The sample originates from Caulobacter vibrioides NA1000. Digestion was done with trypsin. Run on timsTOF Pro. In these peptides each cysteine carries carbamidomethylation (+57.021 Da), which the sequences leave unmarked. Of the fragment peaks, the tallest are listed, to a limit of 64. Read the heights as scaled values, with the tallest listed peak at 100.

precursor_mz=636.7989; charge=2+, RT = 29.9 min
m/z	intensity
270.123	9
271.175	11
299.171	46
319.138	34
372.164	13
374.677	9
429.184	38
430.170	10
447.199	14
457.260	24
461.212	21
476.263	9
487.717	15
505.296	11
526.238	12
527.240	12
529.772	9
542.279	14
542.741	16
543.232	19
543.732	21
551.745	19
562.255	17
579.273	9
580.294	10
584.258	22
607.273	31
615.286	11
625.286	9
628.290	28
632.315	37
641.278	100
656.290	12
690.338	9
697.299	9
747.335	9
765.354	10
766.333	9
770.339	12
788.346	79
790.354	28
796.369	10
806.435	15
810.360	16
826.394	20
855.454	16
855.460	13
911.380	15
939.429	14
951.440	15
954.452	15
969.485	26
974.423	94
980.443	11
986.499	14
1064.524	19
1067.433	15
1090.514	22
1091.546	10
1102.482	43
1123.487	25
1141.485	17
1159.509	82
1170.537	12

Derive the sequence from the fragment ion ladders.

For the precursor at m/z 636.7989 in charge state 2+, the neutral mass is 1271.583 Da.

y series, C-terminal residue first, counted from water plus a proton (19.018):
y2 319.138: +300.120 = perhaps H + Y, or N + W (order unknown)
y3 447.199: +128.061 = Q
y4 584.258: +137.059 = H
y5 641.278: +57.020 = G
y6 788.346: +147.068 = F
y7 974.423: +186.077 = W
y8 1102.482: +128.059 = Q
y9 1159.509: +57.027 = G
What remains between the final y ion and the whole peptide (MH+)? 113.08 = L/I

b ions in order from the N-terminus, measured from a proton (1.007):
b? 299.171: +298.164 = a gap, not read here
b? 632.315: +333.144 = perhaps F + W (order unknown)
b? 826.394: +194.079 = perhaps G + H (order unknown)
b? 954.452: +128.058 = Q
From: last b ion; to: whole peptide (MH+ - H2O); difference: 300.13 = perhaps H + Y, or N + W (order unknown)

What the steps support is LGQWFGHQ{300.120}; they leave the rest open. Each L may be isoleucine.

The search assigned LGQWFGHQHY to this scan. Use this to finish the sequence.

300.120 = HY (calculated 300.122)
Calculated mass 1271.584 Da; observed 1271.583 Da.

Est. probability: 0.99
Peak identities: y2+ (319.14) | y3+ (447.20) | y4+ (584.26) | y5+ (641.28) | y6+ (788.35) | y7+ (974.42) | y7++ (487.72) | y8+ (1102.48) | y8++ (551.75) | y9+ (1159.51) | b3+ (299.17) | b5+ (632.32) | b7+ (826.39) | b8+ (954.45) | y3-H2O+ (429.18) | y3-NH3+ (430.17) | y8-NH3++ (543.23) | b5-NH3+ (615.29) | a3+ (271.18) | prec-NH3++ (628.29) | GQW internal (372.16) | y8-NH3++ M+1 (543.73)